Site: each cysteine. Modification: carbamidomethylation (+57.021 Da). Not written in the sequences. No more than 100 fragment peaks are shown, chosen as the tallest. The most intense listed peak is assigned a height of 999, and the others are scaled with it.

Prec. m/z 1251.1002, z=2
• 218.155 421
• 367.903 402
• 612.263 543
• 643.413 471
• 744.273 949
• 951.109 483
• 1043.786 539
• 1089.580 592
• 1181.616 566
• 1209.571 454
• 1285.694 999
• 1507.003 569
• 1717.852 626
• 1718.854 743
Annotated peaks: 643.41 y6; 1089.58 y10; 1285.69 y12 +PV; 1717.85 y16; 612.26 b7; 1718.85 y16+i
Best candidate: GPSPASDTASESEPVSTEEAALLQK, tentative
Precursor neutral mass: 2500.186 Da

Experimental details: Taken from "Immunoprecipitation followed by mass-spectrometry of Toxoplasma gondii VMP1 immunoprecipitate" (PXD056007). The sample was obtained from Toxoplasma gondii RH. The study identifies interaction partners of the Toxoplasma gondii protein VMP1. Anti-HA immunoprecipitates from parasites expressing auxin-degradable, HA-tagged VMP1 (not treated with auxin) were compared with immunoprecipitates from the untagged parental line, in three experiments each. The proteins underwent trypsin digestion. Acquisition: HCD on Q Exactive HF.